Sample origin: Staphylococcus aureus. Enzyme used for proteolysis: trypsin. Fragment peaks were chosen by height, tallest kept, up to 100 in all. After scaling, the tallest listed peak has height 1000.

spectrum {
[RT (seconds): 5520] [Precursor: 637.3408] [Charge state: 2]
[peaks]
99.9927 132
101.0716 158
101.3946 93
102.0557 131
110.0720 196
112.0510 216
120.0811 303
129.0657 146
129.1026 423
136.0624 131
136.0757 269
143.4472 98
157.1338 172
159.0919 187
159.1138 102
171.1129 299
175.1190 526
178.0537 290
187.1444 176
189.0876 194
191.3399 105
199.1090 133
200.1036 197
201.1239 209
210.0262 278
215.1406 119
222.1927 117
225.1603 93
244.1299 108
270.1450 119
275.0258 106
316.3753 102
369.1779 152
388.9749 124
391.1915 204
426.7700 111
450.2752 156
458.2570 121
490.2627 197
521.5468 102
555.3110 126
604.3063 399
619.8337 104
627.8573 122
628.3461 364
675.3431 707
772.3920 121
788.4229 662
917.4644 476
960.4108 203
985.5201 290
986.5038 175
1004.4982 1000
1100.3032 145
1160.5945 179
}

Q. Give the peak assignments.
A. y1 +R = 175.1190, y3 +SE = 391.1915, y4 +V = 490.2627, y5 +N = 604.3063, y6 +A = 675.3431, y7 +L = 788.4229, y8 +E = 917.4644, y9 +S = 1004.4982, y11 +GV = 1160.5945, b2 +LG = 171.1129, y9-H2O = 986.5038, int GVS = 244.1299, E immonium = 102.0557

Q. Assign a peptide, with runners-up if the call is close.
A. LGVSELANVSER (prob. 0.99)

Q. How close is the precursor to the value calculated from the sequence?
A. With a calculated m/z of 637.3410, the error comes to -0.3 ppm.

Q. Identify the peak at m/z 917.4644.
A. Assignment for m/z 917.4644: y8, i.e. the last 8 residues (ELANVSER), charge 1+.

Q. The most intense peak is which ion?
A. The peak at m/z 1004.4982 comes from y9, that is, the last 9 residues (SELANVSER), charge 1+.